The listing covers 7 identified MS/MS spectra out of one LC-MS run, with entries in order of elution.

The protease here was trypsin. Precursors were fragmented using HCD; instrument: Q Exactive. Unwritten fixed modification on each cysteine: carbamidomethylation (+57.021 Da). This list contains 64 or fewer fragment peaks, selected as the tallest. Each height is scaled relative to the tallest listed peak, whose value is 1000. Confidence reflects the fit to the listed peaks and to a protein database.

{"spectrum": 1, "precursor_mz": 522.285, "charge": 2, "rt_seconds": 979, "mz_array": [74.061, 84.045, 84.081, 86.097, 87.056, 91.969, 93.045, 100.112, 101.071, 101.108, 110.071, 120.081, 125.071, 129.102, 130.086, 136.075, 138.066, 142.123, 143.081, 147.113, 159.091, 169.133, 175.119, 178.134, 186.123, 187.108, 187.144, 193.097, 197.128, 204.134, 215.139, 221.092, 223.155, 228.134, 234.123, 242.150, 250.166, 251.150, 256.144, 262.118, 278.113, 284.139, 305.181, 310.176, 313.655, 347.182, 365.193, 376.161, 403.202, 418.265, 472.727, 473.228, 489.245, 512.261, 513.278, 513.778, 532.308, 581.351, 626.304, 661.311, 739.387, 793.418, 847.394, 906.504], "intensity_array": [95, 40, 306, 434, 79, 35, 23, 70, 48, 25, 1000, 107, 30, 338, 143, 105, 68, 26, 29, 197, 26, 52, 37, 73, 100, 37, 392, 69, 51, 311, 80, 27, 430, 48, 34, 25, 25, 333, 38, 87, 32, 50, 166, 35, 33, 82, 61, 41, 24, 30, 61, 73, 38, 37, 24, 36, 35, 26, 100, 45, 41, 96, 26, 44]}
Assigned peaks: 147.113 -> y1 +K, 204.134 -> y2 +G, 305.181 -> y3 +T, 418.265 -> y4 +I, 532.308 -> y5 +N, 793.418 -> y7 +NF, 906.504 -> y8 +L, 251.150 -> b2 +HL, 365.193 -> b3 +N, 512.261 -> b4 +F, 626.304 -> b5 +N, 313.655 -> b5++, 739.387 -> b6 +I, 129.102 -> y1-H2O, 130.086 -> y1-NH3, 186.123 -> y2-H2O, 187.108 -> y2-NH3, 347.182 -> b3-H2O, 223.155 -> a2, 513.278 -> precursor-H2O++, 187.144 -> int. IT-CO, 197.128 -> int. IT-H2O, 215.139 -> int. IT, 228.134 -> int. LN, 234.123 -> int. NF-CO, 262.118 -> int. NF, 376.161 -> int. NFN, 489.245 -> int. LNFN, 74.061 -> immonium T, 84.081 -> immonium K-NH3, 86.097 -> immonium L/I, 87.056 -> immonium N, 101.108 -> immonium K, 110.071 -> immonium H, 120.081 -> immonium F
Peptide call: HLNFNITGK
Reliability: 99%
Share of listed intensity explained: 81%
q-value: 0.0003

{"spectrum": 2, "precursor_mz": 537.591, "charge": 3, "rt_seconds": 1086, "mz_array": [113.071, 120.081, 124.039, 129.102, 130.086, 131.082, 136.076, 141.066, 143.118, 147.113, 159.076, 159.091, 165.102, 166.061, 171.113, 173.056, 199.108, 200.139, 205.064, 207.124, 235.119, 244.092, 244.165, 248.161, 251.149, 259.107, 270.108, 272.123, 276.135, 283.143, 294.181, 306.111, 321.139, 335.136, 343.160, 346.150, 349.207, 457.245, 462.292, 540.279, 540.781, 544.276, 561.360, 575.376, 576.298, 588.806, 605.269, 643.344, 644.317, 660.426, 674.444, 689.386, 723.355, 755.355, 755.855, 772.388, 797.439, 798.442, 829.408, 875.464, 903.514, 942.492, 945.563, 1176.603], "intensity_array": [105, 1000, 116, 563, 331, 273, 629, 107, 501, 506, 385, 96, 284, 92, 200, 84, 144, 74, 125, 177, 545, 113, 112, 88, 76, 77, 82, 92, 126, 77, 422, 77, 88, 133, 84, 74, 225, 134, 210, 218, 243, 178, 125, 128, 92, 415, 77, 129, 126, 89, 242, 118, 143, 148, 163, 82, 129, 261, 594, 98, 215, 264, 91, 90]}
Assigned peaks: 147.113 -> y1 +K, 294.181 -> y2 +F, 457.245 -> y3 +Y, 544.276 -> y4 +S, 643.344 -> y5 +V, 772.388 -> y6 +E, 829.408 -> y7 +G, 942.492 -> y8 +I, 540.279 -> y9++ +H, 1176.603 -> y10 +P, 588.806 -> y10++, 755.355 -> y13++ +GM[Oxidation]E, 159.076 -> b2 +TG, 306.111 -> b3 +M[Oxidation], 335.136 -> b6++ +EPH, 129.102 -> y1-H2O, 130.086 -> y1-NH3, 644.317 -> y11-H2O++, 723.355 -> y13-CH4SO++, 141.066 -> b2-H2O, 605.269 -> b6-CH4SO, 131.082 -> a2, 143.118 -> int. IG-CO, 171.113 -> int. IG, 205.064 -> int. GM[Oxidation], 207.124 -> int. PH-CO, 235.119 -> int. PH, 251.149 -> int. HI, 120.081 -> immonium F, 136.076 -> immonium Y, 540.781 -> y9++ M+1, 755.855 -> y13++ M+1
Peptide call: TGM[Oxidation]EPHIGEVSYFK
Reliability: 99%
Share of listed intensity explained: 69%
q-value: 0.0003

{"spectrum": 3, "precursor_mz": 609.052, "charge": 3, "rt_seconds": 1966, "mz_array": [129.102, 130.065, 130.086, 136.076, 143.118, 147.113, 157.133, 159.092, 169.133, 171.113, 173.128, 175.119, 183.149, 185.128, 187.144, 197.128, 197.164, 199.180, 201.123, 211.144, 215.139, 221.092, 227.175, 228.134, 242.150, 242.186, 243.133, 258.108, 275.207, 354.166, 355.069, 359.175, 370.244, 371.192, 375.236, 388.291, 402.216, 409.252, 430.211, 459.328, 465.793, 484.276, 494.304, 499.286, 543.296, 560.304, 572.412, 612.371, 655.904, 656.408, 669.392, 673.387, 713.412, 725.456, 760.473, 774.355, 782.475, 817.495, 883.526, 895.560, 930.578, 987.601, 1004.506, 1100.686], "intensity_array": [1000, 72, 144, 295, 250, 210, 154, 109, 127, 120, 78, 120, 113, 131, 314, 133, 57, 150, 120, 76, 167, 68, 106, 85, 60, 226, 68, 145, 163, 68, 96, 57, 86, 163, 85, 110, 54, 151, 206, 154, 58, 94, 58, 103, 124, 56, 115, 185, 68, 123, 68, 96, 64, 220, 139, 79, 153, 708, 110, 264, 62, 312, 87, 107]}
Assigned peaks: 147.113 -> y1 +K, 275.207 -> y2 +K, 388.291 -> y3 +L, 459.328 -> y4 +A, 572.412 -> y5 +L, 760.473 -> y7 +GM, 817.495 -> y8 +G, 409.252 -> y8++, 930.578 -> y9 +I, 465.793 -> y9++, 987.601 -> y10 +G, 494.304 -> y10++, 1100.686 -> y11 +L, 242.186 -> b2 +LK, 370.244 -> b3 +Q, 499.286 -> b4 +E, 612.371 -> b5 +I, 725.456 -> b6 +L, 895.560 -> b8 +LG, 129.102 -> y1-H2O, 130.086 -> y1-NH3, 228.134 -> int. GIG, 359.175 -> int. IGGM, 371.192 -> int. QEI, 484.276 -> int. QEIL
Peptide call: LKQEILLGIGGMLALKK
Reliability: 99%
Share of listed intensity explained: 52%
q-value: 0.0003

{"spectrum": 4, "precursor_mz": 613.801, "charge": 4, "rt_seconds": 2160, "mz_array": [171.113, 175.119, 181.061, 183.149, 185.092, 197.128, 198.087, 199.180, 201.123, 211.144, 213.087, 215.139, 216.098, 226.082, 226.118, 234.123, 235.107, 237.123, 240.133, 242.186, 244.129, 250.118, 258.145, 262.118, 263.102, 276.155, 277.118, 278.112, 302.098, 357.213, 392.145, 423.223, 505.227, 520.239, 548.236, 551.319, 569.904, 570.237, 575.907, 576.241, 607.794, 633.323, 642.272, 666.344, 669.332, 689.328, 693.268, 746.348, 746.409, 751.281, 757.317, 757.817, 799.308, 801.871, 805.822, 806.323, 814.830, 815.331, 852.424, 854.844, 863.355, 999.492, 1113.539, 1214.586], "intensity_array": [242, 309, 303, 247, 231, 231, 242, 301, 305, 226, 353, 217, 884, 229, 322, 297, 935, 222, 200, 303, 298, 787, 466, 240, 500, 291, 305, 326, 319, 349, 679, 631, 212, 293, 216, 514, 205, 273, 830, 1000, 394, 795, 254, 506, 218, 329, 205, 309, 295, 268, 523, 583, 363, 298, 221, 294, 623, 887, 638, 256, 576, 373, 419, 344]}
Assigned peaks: 276.155 -> y2 +EK, 423.223 -> y3 +F, 551.319 -> y4 +K, 666.344 -> y5 +D, 852.424 -> y6 +W, 999.492 -> y7 +F, 1113.539 -> y8 +N, 1214.586 -> y9 +T, 607.794 -> y9++, 689.328 -> y10++ +Y, 746.348 -> y11++ +N, 242.186 -> b2 +LK, 357.213 -> b3 +D, 633.323 -> b5 +FE, 746.409 -> b6 +L, 258.145 -> y2-H2O, 801.871 -> y12-NH3++, 244.129 -> b4-NH3++, 392.145 -> int. DFE, 505.227 -> int. DFEL, 520.239 -> int. KDFE
Peptide call: LKDFELSQNYTNFWDKFEK
Reliability: 99%
Share of listed intensity explained: 35%
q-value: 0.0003

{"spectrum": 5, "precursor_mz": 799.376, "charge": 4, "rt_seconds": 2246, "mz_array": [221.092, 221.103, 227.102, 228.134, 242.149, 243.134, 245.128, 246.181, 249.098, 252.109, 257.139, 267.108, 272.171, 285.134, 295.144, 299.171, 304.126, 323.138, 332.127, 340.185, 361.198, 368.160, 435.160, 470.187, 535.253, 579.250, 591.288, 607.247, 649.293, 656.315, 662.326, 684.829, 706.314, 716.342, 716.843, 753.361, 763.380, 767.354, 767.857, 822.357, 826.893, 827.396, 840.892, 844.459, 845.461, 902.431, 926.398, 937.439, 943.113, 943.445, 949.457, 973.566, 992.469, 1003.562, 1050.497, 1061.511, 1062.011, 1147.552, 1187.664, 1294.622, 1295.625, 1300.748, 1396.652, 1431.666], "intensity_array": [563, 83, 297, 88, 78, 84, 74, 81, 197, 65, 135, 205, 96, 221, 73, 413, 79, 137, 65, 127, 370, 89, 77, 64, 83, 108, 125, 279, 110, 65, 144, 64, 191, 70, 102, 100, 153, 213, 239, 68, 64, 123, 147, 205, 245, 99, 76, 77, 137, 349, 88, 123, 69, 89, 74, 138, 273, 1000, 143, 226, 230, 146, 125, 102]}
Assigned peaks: 361.198 -> y2 +WR, 591.288 -> y4 +TE, 662.326 -> y5 +A, 763.380 -> y6 +T, 949.457 -> y7 +W, 1050.497 -> y8 +T, 1147.552 -> y9 +P, 1294.622 -> y10 +F, 716.342 -> y11++ +H, 1061.511 -> y18++, 943.113 -> y24+++, 221.092 -> b2 +GY, 368.160 -> b3 +F, 470.187 -> int. PEEN, 607.247 -> int. PEENH, 706.314 -> int. PEENHV, 716.843 -> y11++ M+1, 943.445 -> y24+++ M+1, 1062.011 -> y18++ M+1, 1295.625 -> y10 M+1
Peptide call: GYFPEENHVGYVTNGVHFPTWTATEWR
Reliability: 99%
Share of listed intensity explained: 46%
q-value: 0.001

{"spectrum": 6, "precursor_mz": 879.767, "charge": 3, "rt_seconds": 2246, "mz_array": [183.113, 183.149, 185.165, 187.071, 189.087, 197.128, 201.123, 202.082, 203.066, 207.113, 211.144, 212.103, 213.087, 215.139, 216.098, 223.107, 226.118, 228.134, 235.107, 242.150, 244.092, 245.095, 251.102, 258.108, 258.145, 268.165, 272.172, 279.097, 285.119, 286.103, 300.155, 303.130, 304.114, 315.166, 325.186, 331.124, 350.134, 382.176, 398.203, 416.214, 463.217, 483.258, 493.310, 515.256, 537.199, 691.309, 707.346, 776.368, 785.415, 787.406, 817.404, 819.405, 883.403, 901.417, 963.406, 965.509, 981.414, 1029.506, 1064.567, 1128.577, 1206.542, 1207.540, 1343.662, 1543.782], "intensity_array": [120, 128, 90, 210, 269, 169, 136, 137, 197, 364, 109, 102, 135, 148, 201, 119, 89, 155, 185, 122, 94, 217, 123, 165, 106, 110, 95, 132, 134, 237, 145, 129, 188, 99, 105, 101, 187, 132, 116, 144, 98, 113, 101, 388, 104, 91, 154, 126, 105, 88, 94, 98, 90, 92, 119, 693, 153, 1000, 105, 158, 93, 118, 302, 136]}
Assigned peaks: 493.310 -> y4, 785.415 -> y6 +YE, 1029.506 -> y8 +PM[Oxidation], 515.256 -> y8++, 1128.577 -> y9 +V, 1543.782 -> y13, 189.087 -> b2 +TS, 304.114 -> b3 +D, 981.414 -> b9, 965.509 -> y8-CH4SO, 483.258 -> y8-CH4SO++, 286.103 -> b3-H2O, 963.406 -> b9-H2O, 285.119 -> int. TSN-H2O, 300.155 -> int. DAL, 303.130 -> int. TSN, 315.166 -> int. SNL, 331.124 -> int. DSQ, 350.134 -> int. YDA, 416.214 -> int. ITSN, 463.217 -> int. YDAL, 537.199 -> int. PM[Oxidation]YE
Peptide call: TSDSQYDALITSNLVPM[Oxidation]YEAFKK
Reliability: 90%
Share of listed intensity explained: 45%
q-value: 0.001

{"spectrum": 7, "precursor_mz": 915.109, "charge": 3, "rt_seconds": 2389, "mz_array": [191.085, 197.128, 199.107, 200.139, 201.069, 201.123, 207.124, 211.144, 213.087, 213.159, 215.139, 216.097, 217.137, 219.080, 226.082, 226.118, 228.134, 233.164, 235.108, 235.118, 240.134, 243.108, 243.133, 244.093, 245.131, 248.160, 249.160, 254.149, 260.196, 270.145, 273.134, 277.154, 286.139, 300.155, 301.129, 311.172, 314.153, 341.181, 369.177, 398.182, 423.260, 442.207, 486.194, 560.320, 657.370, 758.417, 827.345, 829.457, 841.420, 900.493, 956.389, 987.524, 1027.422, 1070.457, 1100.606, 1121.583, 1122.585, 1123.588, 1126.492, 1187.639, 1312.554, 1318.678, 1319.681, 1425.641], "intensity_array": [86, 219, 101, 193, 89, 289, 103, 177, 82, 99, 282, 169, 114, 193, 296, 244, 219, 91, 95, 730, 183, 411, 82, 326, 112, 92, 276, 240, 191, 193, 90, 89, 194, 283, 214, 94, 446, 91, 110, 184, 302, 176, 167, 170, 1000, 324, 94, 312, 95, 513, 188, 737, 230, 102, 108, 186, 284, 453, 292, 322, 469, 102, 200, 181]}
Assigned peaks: 260.196 -> y2 +LK, 423.260 -> y3 +Y, 560.320 -> y4 +H, 657.370 -> y5 +P, 758.417 -> y6 +T, 829.457 -> y7 +A, 900.493 -> y8 +A, 987.524 -> y9 +S, 1100.606 -> y10 +L, 1187.639 -> y11 +S, 1318.678 -> y12 +M, 243.108 -> b3 +NGA, 486.194 -> b5 +NE, 827.345 -> b8 +GFH, 956.389 -> b9 +E, 1027.422 -> b10 +A, 1126.492 -> b11 +V, 1312.554 -> b13 +GE, 1425.641 -> b14 +I, 226.082 -> b3-NH3, 191.085 -> int. MS-CO, 199.107 -> int. TP, 201.069 -> int. MS-H2O, 201.123 -> int. SL, 207.124 -> int. PH-CO, 215.139 -> int. EI-CO, 216.097 -> int. NE-CO, 217.137 -> int. IM-CO, 219.080 -> int. MS, 228.134 -> int. AVG, 235.118 -> int. PH, 243.133 -> int. EI, 244.093 -> int. NE, 245.131 -> int. IM, 249.160 -> int. YL-CO, 270.145 -> int. ATP, 273.134 -> int. HY-CO, 277.154 -> int. YL, 286.139 -> int. VGE, 300.155 -> int. EAV, 301.129 -> int. HY, 341.181 -> int. AATP, 398.182 -> int. PHY
Peptide call: NGANEGFHEAVGEIMSLSAATPHYLK
Reliability: 99%
Share of listed intensity explained: 74%
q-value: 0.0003